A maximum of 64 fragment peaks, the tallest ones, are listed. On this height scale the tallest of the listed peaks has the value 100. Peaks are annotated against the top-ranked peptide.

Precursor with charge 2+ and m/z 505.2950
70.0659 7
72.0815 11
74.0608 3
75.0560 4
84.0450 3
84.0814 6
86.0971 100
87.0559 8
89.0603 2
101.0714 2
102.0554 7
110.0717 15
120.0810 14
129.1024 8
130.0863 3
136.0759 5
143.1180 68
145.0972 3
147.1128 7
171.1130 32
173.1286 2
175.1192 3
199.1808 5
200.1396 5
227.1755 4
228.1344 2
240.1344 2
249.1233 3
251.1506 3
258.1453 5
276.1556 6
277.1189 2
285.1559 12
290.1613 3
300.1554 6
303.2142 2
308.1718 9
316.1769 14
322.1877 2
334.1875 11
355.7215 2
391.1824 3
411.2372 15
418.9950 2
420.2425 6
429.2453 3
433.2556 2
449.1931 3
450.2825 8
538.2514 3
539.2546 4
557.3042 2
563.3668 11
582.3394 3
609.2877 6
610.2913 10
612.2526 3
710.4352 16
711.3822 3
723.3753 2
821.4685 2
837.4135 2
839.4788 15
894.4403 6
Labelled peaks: immonium E-H2O at 84.0450, immonium K-NH3 at 84.0814, immonium L/I at 86.0971, immonium E at 102.0554, immonium F at 120.0810, y1-H2O at 129.1024, y1-NH3 at 130.0863, a2 at 143.1180, y1 at 147.1128, b2 at 171.1130, int. EF-CO at 249.1233, int. EF at 277.1189, b3 at 300.1554, y2 at 303.2142, y5 2+ at 355.7215, y6-H2O 2+ at 411.2372, y6 2+ at 420.2425, y3-NH3 at 433.2556, y3 at 450.2825, y4 at 563.3668, y5 at 710.4352, y6-H2O at 821.4685, y6 at 839.4788
Rank 1: GIEFLFRK (prob. 0.99)
Mods: none | Chemical formula: C49H76N12O11 | Error: -0.2 ppm | Share of listed intensity explained: 62% | Bond coverage: 6 of 7 | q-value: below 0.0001 | Species: Cupriavidus necator

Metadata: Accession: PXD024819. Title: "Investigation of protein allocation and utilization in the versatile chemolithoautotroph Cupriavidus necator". The sample originates from Cupriavidus necator H16. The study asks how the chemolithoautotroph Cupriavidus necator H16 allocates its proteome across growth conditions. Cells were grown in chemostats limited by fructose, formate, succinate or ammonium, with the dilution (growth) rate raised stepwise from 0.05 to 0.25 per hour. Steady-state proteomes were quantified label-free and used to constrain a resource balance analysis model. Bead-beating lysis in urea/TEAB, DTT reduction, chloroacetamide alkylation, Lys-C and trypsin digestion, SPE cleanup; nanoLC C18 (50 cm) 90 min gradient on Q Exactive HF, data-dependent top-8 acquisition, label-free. Conditions of this sample: strain: H16 (DSM 428); genome: GCA_000009285.2; material: whole cells; setting: chemostat steady state; medium: minimal medium, ammonium limitation (fructose carbon source); dilution rate: 0.25 per hour. The proteins had been digested by trypsin. Acquisition details: instrument Q Exactive HF, fragmentation HCD.